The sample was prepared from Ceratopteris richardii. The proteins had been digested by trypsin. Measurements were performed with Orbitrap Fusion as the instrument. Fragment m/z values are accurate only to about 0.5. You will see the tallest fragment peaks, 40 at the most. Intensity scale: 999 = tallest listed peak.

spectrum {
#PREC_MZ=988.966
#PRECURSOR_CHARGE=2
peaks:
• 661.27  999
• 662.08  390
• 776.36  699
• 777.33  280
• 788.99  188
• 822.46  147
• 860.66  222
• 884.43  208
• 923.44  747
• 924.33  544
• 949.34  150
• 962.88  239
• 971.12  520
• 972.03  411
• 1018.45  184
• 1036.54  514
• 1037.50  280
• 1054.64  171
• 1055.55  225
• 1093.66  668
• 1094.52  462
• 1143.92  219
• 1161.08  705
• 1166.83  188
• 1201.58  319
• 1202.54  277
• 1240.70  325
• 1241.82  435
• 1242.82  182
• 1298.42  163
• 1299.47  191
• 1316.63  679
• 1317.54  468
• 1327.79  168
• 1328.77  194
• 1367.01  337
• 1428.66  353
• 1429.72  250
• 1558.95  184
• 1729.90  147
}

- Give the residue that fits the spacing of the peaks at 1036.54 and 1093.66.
  Taking the difference yields 57.12, in agreement with glycine (G), residue mass 57.02.

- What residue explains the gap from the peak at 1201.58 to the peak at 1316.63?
  gap=115.05; residue=aspartate (D); residue mass=115.03

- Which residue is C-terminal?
  Lysine, written K.

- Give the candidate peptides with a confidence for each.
  GGAAYETSFGIFDPSTQTK - 99%

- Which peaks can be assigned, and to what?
  y6 661.27, y6 iso1 662.08, y7 776.36, y7 iso1 777.33, b9 884.43, y8 923.44, y8 iso1 924.33, y9-H2O 1018.45, y9 1036.54, y9 iso1 1037.50, b11 1054.64, y10 1093.66, y10 iso1 1094.52, b12 1201.58, b12 iso1 1202.54, y11 1240.70, b13 1316.63, b13 iso1 1317.54, y12 1327.79, y13 1428.66, y13 iso1 1429.72, b17 1729.90

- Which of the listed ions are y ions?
  y6, y7, y8, y9, y10, y11, y12 and y13.

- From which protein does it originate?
  Uncharacterized protein (KP509_32G025300, A0A8T2QU10), residues 319 to 337.

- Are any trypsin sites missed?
  None.

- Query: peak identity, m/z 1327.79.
  m/z 1327.79 is labelled y12, which refers to the last 12 residues (SFGIFDPSTQTK), charge 1+.